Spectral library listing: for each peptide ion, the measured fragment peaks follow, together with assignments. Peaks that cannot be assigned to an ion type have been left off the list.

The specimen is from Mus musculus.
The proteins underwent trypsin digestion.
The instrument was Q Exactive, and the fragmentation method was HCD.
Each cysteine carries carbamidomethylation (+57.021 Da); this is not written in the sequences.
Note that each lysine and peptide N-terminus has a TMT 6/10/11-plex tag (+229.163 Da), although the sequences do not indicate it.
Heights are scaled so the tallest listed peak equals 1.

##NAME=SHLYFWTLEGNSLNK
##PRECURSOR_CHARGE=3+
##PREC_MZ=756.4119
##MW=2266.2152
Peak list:
m/z=102.055 | intensity=0.069 | label=Imm-E
m/z=110.071 | intensity=0.111 | label=Imm-H
m/z=120.081 | intensity=0.140 | label=Imm-F
m/z=136.075 | intensity=0.185 | label=Imm-Y
m/z=159.091 | intensity=0.256 | label=Imm-W
m/z=230.170 | intensity=1.000 | label=cleaved tag
m/z=284.175 | intensity=0.102 | label=b3++
m/z=289.207 | intensity=0.069 | label=a1
m/z=317.201 | intensity=0.232 | label=b1
m/z=365.707 | intensity=0.221 | label=b4++
m/z=376.275 | intensity=0.234 | label=y1
m/z=426.266 | intensity=0.129 | label=a2
m/z=436.250 | intensity=0.053 | label=b2-H2O
m/z=439.241 | intensity=0.106 | label=b5++
m/z=454.261 | intensity=0.575 | label=b2
m/z=473.292 | intensity=0.129 | label=y2-NH3
m/z=490.317 | intensity=0.292 | label=y2
m/z=567.344 | intensity=0.279 | label=b3
m/z=573.799 | intensity=0.122 | label=b7-H2O++
m/z=582.805 | intensity=0.100 | label=b7++
m/z=603.402 | intensity=0.103 | label=y3
m/z=690.433 | intensity=0.094 | label=y4
m/z=702.408 | intensity=0.090 | label=a4
m/z=730.406 | intensity=0.264 | label=b4
m/z=804.477 | intensity=0.050 | label=y5
m/z=861.497 | intensity=0.135 | label=y6
m/z=877.475 | intensity=0.184 | label=b5
m/z=972.522 | intensity=0.098 | label=y7-H2O
m/z=990.538 | intensity=0.056 | label=y7
m/z=1086.603 | intensity=0.057 | label=y8-NH3
Est. probability: 99%

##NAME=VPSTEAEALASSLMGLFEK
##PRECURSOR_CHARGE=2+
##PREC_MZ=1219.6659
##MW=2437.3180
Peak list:
m/z=157.097 | intensity=0.013 | label=internal PS-CO
m/z=167.081 | intensity=0.013 | label=internal PS-H2O
m/z=185.092 | intensity=0.017 | label=internal PS
m/z=201.087 | intensity=0.023 | label=internal EA
m/z=230.170 | intensity=1.000 | label=cleaved tag
m/z=231.097 | intensity=0.012 | label=internal TE
m/z=268.129 | intensity=0.041 | label=internal PST-H2O
m/z=272.124 | intensity=0.019 | label=internal AEA
m/z=286.139 | intensity=0.018 | label=internal PST
m/z=301.243 | intensity=0.521 | label=a1
m/z=302.134 | intensity=0.015 | label=internal TEA
m/z=329.238 | intensity=0.595 | label=b1
m/z=376.275 | intensity=0.235 | label=y1
m/z=415.181 | intensity=0.056 | label=internal PSTE
m/z=426.290 | intensity=0.014 | label=b2
m/z=486.218 | intensity=0.035 | label=internal PSTEA
m/z=487.307 | intensity=0.011 | label=y2-H2O
m/z=505.317 | intensity=0.105 | label=y2
m/z=513.322 | intensity=0.028 | label=b3
m/z=614.370 | intensity=0.026 | label=b4
m/z=615.260 | intensity=0.043 | label=internal PSTEAE
m/z=652.385 | intensity=0.145 | label=y3
m/z=715.417 | intensity=0.018 | label=a5
m/z=743.411 | intensity=0.068 | label=b5
m/z=765.469 | intensity=0.041 | label=y4
m/z=786.454 | intensity=0.010 | label=a6
m/z=814.449 | intensity=0.037 | label=b6
m/z=822.490 | intensity=0.131 | label=y5
m/z=915.496 | intensity=0.014 | label=a7
m/z=943.491 | intensity=0.081 | label=b7
m/z=953.531 | intensity=0.084 | label=y6
m/z=1014.528 | intensity=0.085 | label=b8
m/z=1066.614 | intensity=0.036 | label=y7
m/z=1127.613 | intensity=0.053 | label=b9
m/z=1153.647 | intensity=0.045 | label=y8
m/z=1198.649 | intensity=0.032 | label=b10
m/z=1211.157 | intensity=0.016 | label=precursor-NH3++
m/z=1240.678 | intensity=0.069 | label=y9
m/z=1285.680 | intensity=0.013 | label=b11
m/z=1311.714 | intensity=0.070 | label=y10
m/z=1354.708 | intensity=0.014 | label=b12-H2O
m/z=1424.797 | intensity=0.027 | label=y11
m/z=1425.801 | intensity=0.036 | label=y11 13C
m/z=1467.781 | intensity=0.010 | label=b13-H2O
m/z=1468.787 | intensity=0.011 | label=b13-H2O 13C
m/z=1495.837 | intensity=0.027 | label=y12
m/z=1496.839 | intensity=0.035 | label=y12 13C
m/z=1624.878 | intensity=0.011 | label=y13
m/z=1625.883 | intensity=0.020 | label=y13 13C
m/z=1695.911 | intensity=0.013 | label=y14
m/z=1696.919 | intensity=0.023 | label=y14 13C
m/z=2110.092 | intensity=0.019 | label=y18
Est. probability: 99%

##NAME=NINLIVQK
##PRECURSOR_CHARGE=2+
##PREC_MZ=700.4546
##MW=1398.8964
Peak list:
m/z=101.071 | intensity=0.016 | label=Imm-Q
m/z=200.139 | intensity=0.036 | label=internal IN-CO
m/z=228.134 | intensity=0.093 | label=internal IN
m/z=230.170 | intensity=1.000 | label=cleaved tag
m/z=316.218 | intensity=0.159 | label=a1
m/z=341.218 | intensity=0.099 | label=internal INL
m/z=344.212 | intensity=0.704 | label=b1
m/z=376.275 | intensity=0.432 | label=y1
m/z=429.302 | intensity=0.216 | label=a2
m/z=440.286 | intensity=0.015 | label=internal NLIV
m/z=457.297 | intensity=0.248 | label=b2
m/z=486.324 | intensity=0.035 | label=y2-H2O
m/z=487.307 | intensity=0.070 | label=y2-NH3
m/z=504.333 | intensity=0.439 | label=y2
m/z=543.345 | intensity=0.056 | label=a3
m/z=554.313 | intensity=0.021 | label=b3-NH3
m/z=571.339 | intensity=0.526 | label=b3
m/z=603.402 | intensity=0.469 | label=y3
m/z=656.428 | intensity=0.195 | label=a4
m/z=667.401 | intensity=0.022 | label=b4-NH3
m/z=684.423 | intensity=0.511 | label=b4
m/z=691.449 | intensity=0.018 | label=precursor-H2O++
m/z=691.940 | intensity=0.184 | label=precursor-NH3++
m/z=716.485 | intensity=0.255 | label=y4
m/z=769.512 | intensity=0.059 | label=a5
m/z=780.478 | intensity=0.033 | label=b5-NH3
m/z=797.507 | intensity=0.436 | label=b5
m/z=829.569 | intensity=0.123 | label=y5
m/z=868.580 | intensity=0.018 | label=a6
m/z=879.549 | intensity=0.020 | label=b6-NH3
m/z=896.575 | intensity=0.243 | label=b6
m/z=926.588 | intensity=0.030 | label=y6-NH3
m/z=943.612 | intensity=0.189 | label=y6
m/z=996.637 | intensity=0.018 | label=a7
m/z=1024.633 | intensity=0.084 | label=b7
m/z=1056.698 | intensity=0.088 | label=y7
Est. probability: 99%